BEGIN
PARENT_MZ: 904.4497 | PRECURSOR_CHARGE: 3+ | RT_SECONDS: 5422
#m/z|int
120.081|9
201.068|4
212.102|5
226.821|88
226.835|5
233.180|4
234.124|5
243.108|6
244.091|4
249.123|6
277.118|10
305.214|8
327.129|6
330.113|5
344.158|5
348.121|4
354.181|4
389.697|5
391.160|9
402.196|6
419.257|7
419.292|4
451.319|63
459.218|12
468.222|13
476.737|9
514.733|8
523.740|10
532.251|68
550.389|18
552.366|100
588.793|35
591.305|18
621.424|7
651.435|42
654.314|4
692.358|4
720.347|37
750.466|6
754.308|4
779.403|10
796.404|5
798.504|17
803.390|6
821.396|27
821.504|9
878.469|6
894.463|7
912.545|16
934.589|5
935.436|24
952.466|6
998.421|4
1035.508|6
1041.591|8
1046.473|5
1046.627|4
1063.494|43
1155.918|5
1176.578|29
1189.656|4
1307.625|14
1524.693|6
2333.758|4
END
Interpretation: (tmtpro)-NGDETNQLMSEFENFVTK(tmtpro)
ID confidence: 0.99
Also possible: nothing close
Modifications: a TMTpro tag on the N-terminus and a TMTpro tag on K18; Formula: C105[13C]14H185N25[15N]4O40S; Precursor mass error: -4.9 ppm; Bonds covered: 14 of 17; From protein: Uncharacterized protein (Bd2687, Q6MJT1); Species: Bdellovibrio bacteriovorus; Measured neutral mass: 2710.327 Da; Residues the ladder does not order: G2-D3, S10-F12
Marked peaks:
120.08 → F immonium
243.11 → NQ internal
244.09 → EN internal
249.12 → EF-CO internal
277.12 → EF internal
305.21 → tag ion
330.11 → MSE-H2O internal
344.16 → TNQ internal
348.12 → MSE internal
391.16 → FEN internal
419.26 → b1
451.32 → y1
552.37 → y2
591.31 → b3
651.44 → y3
720.35 → b4
798.50 → y4
803.39 → b5-H2O
821.40 → b5
912.55 → y5
935.44 → b6
1035.51 → a7
1041.59 → y6
1046.47 → b7-NH3
1063.49 → b7
1176.58 → b8
1307.63 → b9
Further peaks fit a co-eluting peptide: (tmtpro)-GM(ox)NTAVGDEGGYAPNLGSNAEALAVIAEAVK(tmtpro), 4+, precursor 904.22. Ions: y2 550.39, y3 621.42, y4 750.47, y5 821.50, b6 894.46, y6 934.59

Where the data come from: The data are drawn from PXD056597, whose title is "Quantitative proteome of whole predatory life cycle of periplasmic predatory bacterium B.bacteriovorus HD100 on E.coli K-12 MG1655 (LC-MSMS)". Sample origin: Bdellovibrio bacteriovorus HD100. Sample conditions: strain: HD100 and K-12 MG1655; material: cell pellet; genotype: wild type; medium: Ca/HEPES buffer. Protease used: trypsin. The mass spectrometer was Orbitrap Fusion Lumos.